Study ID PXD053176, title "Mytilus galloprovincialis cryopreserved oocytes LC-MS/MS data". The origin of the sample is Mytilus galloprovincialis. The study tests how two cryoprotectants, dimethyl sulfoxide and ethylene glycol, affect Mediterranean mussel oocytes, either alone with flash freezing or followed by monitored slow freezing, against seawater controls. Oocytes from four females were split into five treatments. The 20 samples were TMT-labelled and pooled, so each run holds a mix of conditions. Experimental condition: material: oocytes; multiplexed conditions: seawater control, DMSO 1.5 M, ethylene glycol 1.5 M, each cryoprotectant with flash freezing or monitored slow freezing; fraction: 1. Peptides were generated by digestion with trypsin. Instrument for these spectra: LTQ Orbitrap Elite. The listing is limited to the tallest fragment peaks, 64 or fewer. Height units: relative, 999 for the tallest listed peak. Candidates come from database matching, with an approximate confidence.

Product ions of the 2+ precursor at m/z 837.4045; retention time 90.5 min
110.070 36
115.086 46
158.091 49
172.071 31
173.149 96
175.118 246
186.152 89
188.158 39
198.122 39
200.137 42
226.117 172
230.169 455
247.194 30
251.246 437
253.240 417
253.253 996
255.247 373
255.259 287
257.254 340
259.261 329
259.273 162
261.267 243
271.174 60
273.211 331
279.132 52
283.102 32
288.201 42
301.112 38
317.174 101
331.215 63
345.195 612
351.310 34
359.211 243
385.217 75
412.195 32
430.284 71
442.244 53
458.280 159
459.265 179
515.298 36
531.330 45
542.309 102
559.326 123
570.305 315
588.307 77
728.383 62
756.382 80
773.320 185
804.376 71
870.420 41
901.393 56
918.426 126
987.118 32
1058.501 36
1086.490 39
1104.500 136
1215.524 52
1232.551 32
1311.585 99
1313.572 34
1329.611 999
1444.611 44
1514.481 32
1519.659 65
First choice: (+229.16)-DPQWNSEEGNLR
Estimated probability: 99%
Mods: a TMT 6/10/11-plex tag on the N-terminus; Theoretical neutral mass: 1672.8008 Da; Error: -3.8 ppm; Matched intensity: 41%; Bond coverage: 9 of 11; Protein: Echinoderm microtubule-associated protein-like 1/2 (MGAL_10B062815, A0A8B6GX62); Protein positions: 180-191; Residues the ladder does not order: S6-E7, G9-N10
Labelled peaks:
175.118	y1
288.201	y2
459.265	y4
588.307	y5
804.376	y7
918.426	y8
1104.500	y9
1232.551	y10
1329.611	y11
345.195	b1
442.244	b2
570.305	b3
756.382	b4
870.420	b5
1086.490	b7
158.091	y1-NH3
271.174	y2-NH3
385.217	y3-NH3
901.393	y8-NH3
1311.585	y11-H2O
542.309	a3
1058.501	a7
283.102	int. EGN-H2O
301.112	int. EGN
412.195	int. PQW
230.169	tag ion